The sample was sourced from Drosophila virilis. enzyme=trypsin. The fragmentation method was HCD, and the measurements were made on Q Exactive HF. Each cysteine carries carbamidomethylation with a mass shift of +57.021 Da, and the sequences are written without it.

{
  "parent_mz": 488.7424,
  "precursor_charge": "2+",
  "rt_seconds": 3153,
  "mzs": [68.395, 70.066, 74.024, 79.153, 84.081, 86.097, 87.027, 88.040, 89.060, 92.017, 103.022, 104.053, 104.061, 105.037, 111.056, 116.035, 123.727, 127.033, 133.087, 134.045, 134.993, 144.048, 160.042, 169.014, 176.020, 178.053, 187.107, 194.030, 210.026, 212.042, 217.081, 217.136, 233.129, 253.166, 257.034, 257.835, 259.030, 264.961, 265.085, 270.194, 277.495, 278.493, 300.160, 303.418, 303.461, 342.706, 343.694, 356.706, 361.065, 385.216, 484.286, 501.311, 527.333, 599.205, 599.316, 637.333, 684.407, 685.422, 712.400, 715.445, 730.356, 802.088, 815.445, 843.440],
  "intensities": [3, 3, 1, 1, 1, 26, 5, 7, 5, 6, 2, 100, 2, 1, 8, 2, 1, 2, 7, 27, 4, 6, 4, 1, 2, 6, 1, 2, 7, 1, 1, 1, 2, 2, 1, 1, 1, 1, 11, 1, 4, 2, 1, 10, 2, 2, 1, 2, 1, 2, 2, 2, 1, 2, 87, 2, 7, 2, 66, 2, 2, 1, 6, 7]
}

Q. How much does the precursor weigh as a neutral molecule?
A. The neutral mass is 975.470 Da, from (m/z − 1.00728) × 2.

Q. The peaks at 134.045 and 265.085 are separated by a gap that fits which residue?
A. The two peaks differ by 131.040; this matches methionine (M), residue mass 131.040.

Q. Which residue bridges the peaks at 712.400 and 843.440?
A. The distance between the peaks is 131.040, which fits the residue mass of methionine (M), 131.040.

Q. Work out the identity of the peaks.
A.
immonium M	104.053
b5	599.316
b6	712.400
y1	134.045
immonium L/I	86.097
y2	265.085
a6	684.407
b7	843.440
immonium D	88.040
a7	815.445
y1-H2O	116.035
b3	385.216
b6 2+	356.706
b4	484.286
b2-NH3	253.166
b2	270.194
b5 2+	300.160

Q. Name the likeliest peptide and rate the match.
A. LRDVDLMD (98%)